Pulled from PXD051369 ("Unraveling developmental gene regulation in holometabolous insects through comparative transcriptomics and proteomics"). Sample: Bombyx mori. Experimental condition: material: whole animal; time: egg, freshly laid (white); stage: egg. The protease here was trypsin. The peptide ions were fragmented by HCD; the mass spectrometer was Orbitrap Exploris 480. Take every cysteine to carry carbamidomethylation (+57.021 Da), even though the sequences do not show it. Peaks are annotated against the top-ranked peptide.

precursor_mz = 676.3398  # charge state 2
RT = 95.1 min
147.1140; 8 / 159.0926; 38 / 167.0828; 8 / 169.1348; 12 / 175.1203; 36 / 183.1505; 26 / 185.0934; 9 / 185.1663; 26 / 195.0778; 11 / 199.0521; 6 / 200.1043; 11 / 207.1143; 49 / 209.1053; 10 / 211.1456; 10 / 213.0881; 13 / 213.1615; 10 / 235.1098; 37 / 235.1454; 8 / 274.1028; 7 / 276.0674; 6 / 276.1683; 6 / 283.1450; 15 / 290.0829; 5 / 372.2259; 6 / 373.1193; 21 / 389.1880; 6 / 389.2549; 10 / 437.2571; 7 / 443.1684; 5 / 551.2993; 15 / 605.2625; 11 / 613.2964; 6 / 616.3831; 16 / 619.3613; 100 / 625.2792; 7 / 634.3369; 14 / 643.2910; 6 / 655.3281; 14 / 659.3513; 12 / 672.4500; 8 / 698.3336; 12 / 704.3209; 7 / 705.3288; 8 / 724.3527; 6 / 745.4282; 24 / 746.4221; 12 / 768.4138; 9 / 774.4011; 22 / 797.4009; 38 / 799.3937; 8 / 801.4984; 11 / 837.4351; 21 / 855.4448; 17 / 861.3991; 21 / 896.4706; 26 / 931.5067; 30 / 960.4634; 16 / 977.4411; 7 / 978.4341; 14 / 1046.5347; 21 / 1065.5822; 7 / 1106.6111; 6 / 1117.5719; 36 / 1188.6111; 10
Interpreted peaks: 159.0926 [imm(W)], 175.1203 [y1], 207.1143 [a2], 235.1098 [b2], 276.1683 [y2], 372.2259 [y3-NH3], 389.2549 [y3], 616.3831 [y5], 745.4282 [y6], 931.5067 [y7], 1046.5347 [y8], 1117.5719 [y9], 1188.6111 [y10]
Best hit: YAADWENIITR 99%
Calculated mass: 1350.6568 Da; Mass error: +6.1 ppm; Explained intensity: 31%; Bond coverage: 9 of 10; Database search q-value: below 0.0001; Taxon: Bombyx mori; Measured neutral mass: 1350.665 Da; Order not fixed by the main ion series: N7-I8
Probable second peptide in the scan: IVSM[Oxidation]HALSPIVYM[Oxidation]NYVR/3 at m/z 675.68, with 213.1615 [b2], 437.2571 [y3], 551.2993 [y4], 655.3281 [b6], 698.3336 [y5], 768.4138 [b7], 855.4448 [b8], 861.3991 [y6], 960.4634 [y7], 1065.5822 [b10]